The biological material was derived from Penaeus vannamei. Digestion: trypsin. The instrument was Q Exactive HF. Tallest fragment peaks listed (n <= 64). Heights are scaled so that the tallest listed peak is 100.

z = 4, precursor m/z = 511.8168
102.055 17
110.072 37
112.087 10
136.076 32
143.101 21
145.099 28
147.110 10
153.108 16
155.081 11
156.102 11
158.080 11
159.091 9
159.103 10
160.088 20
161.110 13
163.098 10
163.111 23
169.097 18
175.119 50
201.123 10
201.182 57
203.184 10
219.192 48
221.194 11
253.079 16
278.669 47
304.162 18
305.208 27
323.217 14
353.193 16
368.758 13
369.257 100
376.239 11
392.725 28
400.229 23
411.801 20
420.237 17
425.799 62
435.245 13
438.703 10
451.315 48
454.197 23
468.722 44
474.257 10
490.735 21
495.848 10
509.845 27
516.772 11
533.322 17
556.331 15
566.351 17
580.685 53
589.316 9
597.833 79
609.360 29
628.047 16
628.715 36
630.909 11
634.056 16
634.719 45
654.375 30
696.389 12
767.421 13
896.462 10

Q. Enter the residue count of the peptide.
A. Residues: 12.

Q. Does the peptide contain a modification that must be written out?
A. Yes. To report: an iTRAQ 8-plex tag on the N-terminus and an iTRAQ 8-plex tag on K1.

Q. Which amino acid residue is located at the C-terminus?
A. Residue: arginine (R).

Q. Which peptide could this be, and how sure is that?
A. [iTRAQ8plex]-K[iTRAQ8plex]LPAIELDRPQR - 0.99

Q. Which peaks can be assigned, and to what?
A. 175.119 -> y_1; 400.229 -> y_3; 556.331 -> y_4; 278.669 -> y_4++; 392.725 -> y_6++; 597.833 -> y_10++; 654.375 -> y_11++; 369.257 -> b_1++; 425.799 -> b_2++; 509.845 -> b_4++; 630.909 -> b_6++; 767.421 -> y_6-NH3; 896.462 -> y_7-NH3; 589.316 -> y_10-NH3++; 102.055 -> E immonium; 112.087 -> R-NH3 immonium

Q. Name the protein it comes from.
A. Putative carnitine O-acetyltransferase-like (C7M84_015265, A0A423SR24), residues 386 to 397.

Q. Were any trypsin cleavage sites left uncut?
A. 1, C-terminal to K1.